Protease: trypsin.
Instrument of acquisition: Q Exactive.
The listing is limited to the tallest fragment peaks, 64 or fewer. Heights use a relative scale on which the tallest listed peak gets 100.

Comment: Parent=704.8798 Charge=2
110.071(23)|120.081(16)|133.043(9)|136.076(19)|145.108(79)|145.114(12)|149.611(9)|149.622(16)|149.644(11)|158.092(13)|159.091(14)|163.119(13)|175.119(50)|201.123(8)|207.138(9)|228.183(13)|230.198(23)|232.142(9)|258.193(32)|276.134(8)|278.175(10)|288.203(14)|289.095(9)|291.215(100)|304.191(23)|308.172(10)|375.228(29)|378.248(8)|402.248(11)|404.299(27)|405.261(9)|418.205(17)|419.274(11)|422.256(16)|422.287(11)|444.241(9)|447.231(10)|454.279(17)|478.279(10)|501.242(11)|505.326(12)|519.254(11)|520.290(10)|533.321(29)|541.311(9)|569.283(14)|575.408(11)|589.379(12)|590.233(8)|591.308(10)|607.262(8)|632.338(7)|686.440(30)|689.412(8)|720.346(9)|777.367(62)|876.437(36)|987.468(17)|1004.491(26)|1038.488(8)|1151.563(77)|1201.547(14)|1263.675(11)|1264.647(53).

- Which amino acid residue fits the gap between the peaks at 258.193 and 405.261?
  Here the gap is 147.068, a match for phenylalanine (F) with its residue mass of 147.068.

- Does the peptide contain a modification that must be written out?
  Yes. To report: an iTRAQ 4-plex tag on the N-terminus and carbamidomethylation on C7.

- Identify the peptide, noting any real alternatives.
  (itraq4)-IFQVGLC(cam)QGSR
ID confidence: almost certain
Other contenders: -

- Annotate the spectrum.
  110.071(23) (none)|120.081(16) (imm. F)|133.043(9) (imm. C(cam))|136.076(19) (none)|145.108(79) (intact tag)|145.114(12) (none)|149.611(9) (none)|149.622(16) (none)|149.644(11) (none)|158.092(13) (y1-NH3+)|159.091(14) (none)|163.119(13) (none)|175.119(50) (y1+)|201.123(8) (none)|207.138(9) (none)|228.183(13) (none)|230.198(23) (a1+)|232.142(9) (none)|258.193(32) (b1+)|276.134(8) (none)|278.175(10) (none)|288.203(14) (none)|289.095(9) (none)|291.215(100) (none)|304.191(23) (none)|308.172(10) (none)|375.228(29) (none)|378.248(8) (none)|402.248(11) (none)|404.299(27) (none)|405.261(9) (b2+)|418.205(17) (none)|419.274(11) (none)|422.256(16) (none)|422.287(11) (none)|444.241(9) (none)|447.231(10) (y4+)|454.279(17) (none)|478.279(10) (none)|501.242(11) (none)|505.326(12) (a3+)|519.254(11) (none)|520.290(10) (none)|533.321(29) (b3+)|541.311(9) (none)|569.283(14) (none)|575.408(11) (none)|589.379(12) (none)|590.233(8) (y5-NH3+)|591.308(10) (none)|607.262(8) (y5+)|632.338(7) (none)|686.440(30) (none)|689.412(8) (b5+)|720.346(9) (y6+)|777.367(62) (y7+)|876.437(36) (y8+)|987.468(17) (y9-NH3+)|1004.491(26) (y9+)|1038.488(8) (none)|1151.563(77) (y10+)|1201.547(14) (none)|1263.675(11) (none)|1264.647(53) (none).